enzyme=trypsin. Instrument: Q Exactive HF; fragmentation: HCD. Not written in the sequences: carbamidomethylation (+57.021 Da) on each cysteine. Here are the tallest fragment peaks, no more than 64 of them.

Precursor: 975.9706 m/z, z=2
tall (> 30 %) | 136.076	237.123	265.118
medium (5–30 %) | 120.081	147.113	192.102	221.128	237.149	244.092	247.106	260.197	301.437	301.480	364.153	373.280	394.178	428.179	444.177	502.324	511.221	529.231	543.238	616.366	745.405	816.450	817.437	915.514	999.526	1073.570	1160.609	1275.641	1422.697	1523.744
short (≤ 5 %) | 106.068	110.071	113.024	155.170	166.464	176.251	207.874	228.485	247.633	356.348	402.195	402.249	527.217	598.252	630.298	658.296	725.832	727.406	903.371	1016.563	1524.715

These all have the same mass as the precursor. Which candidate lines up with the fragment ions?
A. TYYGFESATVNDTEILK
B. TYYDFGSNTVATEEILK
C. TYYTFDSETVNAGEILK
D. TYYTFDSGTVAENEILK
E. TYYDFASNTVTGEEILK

Best fit: D

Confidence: 0.99
What each peak is:
120.081 → immonium F
136.076 → immonium Y
147.113 → y1
237.123 → a2
244.092 → internal-EN
247.106 → b2-H2O
260.197 → y2
265.118 → b2
373.280 → y3
428.179 → b3
502.324 → y4
511.221 → b4-H2O
527.217 → internal-YTFD
529.231 → b4
616.366 → y5
658.296 → b5-H2O
727.406 → y6-H2O
745.405 → y6
816.450 → y7
915.514 → y8
999.526 → y9-NH3
1016.563 → y9
1073.570 → y10
1160.609 → y11
1275.641 → y12
1422.697 → y13
1523.744 → y14